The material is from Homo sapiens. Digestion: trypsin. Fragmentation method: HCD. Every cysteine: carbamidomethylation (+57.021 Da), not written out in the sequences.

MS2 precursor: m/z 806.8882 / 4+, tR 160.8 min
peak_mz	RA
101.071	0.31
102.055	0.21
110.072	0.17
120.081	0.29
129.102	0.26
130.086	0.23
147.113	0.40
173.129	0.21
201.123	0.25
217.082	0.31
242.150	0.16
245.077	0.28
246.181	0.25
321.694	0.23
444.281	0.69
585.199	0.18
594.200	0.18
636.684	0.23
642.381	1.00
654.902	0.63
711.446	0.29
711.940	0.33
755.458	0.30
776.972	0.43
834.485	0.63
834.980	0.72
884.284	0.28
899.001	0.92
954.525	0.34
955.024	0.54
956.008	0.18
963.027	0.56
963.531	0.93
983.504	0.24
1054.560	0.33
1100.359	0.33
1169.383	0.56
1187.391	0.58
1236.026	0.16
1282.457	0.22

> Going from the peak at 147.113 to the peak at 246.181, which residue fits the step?
Between the peaks lies a gap of 99.068, matching valine (V), for which the residue mass is 99.068.

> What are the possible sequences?
DEEN[Deamidated]HEESESLQEDMLGNRLLLPTPTVK 0.99

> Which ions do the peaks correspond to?
y1 +K: 147.113
y2 +V: 246.181
y4 +PT: 444.281
y6 +PT: 642.381
y6++: 321.694
y7 +L: 755.458
y12++: 654.902
y13++ +L: 711.446
y14++ +M: 776.972
y15++ +D: 834.485
y16++ +E: 899.001
y17++ +Q: 963.027
b2 +DE: 245.077
b7: 884.284
b9 +SE: 1100.359
b10 +S: 1187.391
b10++: 594.200
y1-H2O: 129.102
y1-NH3: 130.086
y17-NH3++: 954.525
y19-NH3++: 1054.560
b10-H2O: 1169.383
b10-H2O++: 585.199
b11-H2O: 1282.457
a2: 217.082
internal SL-CO: 173.129
internal SL: 201.123
internal LQ: 242.150
Q immonium: 101.071
E immonium: 102.055
H immonium: 110.072
y15++ M+1: 834.980
y17-NH3++ M+1: 955.024
y17++ M+1: 963.531